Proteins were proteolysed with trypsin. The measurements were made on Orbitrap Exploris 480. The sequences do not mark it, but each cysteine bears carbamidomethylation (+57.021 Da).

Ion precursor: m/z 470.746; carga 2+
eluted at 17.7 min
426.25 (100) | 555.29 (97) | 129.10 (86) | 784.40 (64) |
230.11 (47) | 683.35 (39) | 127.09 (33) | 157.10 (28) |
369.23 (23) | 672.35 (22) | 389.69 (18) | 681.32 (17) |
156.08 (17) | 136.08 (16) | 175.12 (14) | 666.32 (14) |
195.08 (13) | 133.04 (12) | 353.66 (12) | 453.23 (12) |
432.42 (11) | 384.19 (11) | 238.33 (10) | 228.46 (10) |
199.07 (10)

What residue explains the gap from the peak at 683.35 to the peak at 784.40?
Here the gap is 101.05, a match for threonine (T) with its residue mass of 101.05.

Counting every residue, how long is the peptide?
Length: 9 residues.

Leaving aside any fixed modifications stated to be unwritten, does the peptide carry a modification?
No.

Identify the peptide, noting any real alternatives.
#1 GVTQEGPPR, 0.99

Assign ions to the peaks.
y1	175.12
y3	369.23
y4	426.25
y5	555.29
y6	683.35
y7	784.40
b2	157.10
y6-NH3	666.32
y7-NH3(2+)	384.19
a2	129.10
TQ internal	230.11

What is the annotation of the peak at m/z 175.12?
The peak at m/z 175.12 is y1: the last residue (R), charge 1+.

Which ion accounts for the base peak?
At m/z 426.25: y4, corresponding to the last 4 residues (GPPR), charge 1+.